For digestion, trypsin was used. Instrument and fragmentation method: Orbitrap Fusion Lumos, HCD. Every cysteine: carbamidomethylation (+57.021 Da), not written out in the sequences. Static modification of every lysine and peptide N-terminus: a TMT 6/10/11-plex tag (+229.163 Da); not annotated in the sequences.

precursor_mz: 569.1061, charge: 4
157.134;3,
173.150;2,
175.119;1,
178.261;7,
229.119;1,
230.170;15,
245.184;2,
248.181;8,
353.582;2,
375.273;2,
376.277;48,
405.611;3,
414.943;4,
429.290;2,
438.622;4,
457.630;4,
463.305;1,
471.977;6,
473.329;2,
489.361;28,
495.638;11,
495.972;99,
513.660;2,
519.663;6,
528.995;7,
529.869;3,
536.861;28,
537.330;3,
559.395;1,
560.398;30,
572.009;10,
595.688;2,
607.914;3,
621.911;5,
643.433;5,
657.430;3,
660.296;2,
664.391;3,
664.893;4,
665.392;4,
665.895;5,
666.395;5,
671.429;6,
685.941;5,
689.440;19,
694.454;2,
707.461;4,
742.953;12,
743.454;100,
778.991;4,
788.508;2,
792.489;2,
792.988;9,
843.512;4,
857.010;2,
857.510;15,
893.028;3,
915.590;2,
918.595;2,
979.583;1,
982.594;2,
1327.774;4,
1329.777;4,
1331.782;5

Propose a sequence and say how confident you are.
{"KKGGPSAGDVEAIK": "confident"}

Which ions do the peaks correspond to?
743.454 → b9^2
495.972 → b9^3
376.277 → y1
560.398 → y3
489.361 → y2
689.440 → y4
230.170 → tag ion
857.510 → b11^2
572.009 → b11^3
792.988 → b10^2
528.995 → b10^3
671.429 → y4-18
685.941 → b8^2
621.911 → b6^2
414.943 → b6^3
457.630 → b8^3
438.622 → b7^3
893.028 → b12^2
657.430 → b7^2
529.869 → b4^2
788.508 → y5
353.582 → b4^3
595.688 → b12^3
245.184 → y2^2
229.119 → internal VE

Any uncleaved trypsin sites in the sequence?
2 left uncut: after K1 and K2.

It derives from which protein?
Small nuclear ribonucleoprotein polypeptide A' (Snrpa1, A0A3L7HXL1), residues 192 to 205; number of other genes with the same peptide: 1.

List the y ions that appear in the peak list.
y1, y2, y3, y4 and y5.